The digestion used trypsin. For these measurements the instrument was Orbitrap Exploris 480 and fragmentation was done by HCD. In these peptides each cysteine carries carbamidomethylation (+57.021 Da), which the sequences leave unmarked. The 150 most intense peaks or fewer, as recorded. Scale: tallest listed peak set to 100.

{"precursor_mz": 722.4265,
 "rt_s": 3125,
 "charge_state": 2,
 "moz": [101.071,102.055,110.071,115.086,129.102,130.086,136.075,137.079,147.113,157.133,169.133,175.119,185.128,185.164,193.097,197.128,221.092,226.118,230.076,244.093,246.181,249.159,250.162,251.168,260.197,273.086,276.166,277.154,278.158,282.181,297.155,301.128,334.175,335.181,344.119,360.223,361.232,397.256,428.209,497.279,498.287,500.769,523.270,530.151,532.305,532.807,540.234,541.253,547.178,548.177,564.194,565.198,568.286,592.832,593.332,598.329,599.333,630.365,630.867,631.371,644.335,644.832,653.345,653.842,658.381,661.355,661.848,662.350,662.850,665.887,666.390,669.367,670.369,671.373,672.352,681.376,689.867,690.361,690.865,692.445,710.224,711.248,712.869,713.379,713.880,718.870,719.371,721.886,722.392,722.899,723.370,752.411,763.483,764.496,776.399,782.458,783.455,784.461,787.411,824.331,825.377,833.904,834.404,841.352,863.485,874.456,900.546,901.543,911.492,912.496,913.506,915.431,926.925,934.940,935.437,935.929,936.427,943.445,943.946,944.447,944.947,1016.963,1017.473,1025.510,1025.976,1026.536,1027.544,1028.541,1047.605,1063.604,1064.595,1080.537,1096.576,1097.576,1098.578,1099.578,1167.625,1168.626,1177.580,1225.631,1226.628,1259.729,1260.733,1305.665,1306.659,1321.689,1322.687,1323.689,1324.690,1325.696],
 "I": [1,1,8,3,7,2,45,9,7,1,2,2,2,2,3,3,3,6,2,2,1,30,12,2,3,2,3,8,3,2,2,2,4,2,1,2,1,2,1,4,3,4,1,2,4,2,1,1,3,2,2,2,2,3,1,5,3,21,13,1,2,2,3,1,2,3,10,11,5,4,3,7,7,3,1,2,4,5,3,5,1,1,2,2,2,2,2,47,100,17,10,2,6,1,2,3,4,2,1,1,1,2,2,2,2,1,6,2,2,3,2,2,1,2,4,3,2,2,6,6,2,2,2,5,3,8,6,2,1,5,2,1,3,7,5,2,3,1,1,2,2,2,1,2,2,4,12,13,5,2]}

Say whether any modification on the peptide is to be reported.
None.

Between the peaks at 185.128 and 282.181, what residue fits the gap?
With a residue mass of 97.053, proline (P) matches the gap of 97.053.

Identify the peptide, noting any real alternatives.
IAPVYHAPVVHLK, 99%

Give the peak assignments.
110.071: imm(H), 129.102: y1-H2O, 130.086: y1-NH3, 136.075: imm(Y), 137.079: imm(Y) iso1, 147.113: y1, 157.133: a2, 185.128: b2, 260.197: y2, 282.181: b3, 397.256: y3, 532.305: y9^2+, 532.807: y9^2+ iso1, 568.286: int(PVYHA), 592.832: b11^2+, 593.332: b11^2+ iso1, 630.365: y11^2+, 630.867: y11^2+ iso1, 631.371: y11^2+ iso2, 665.887: y12^2+, 666.390: y12^2+ iso1, 681.376: b6, 692.445: y6, 752.411: b7, 763.483: y7, 900.546: y8, 901.543: y8 iso1, 1047.605: b10, 1063.604: y9, 1259.729: y11, 1260.733: y11 iso1
Probable second peptide in the scan: IYGYDNNPQANEIATHNVK [z=3] - 246.181: y2, 277.154: b2, 334.175: b3, 360.223: y3, 497.279: y4, 598.329: y5, 669.367: y6, 911.492: y8, 1096.576: y10, 1321.689: y12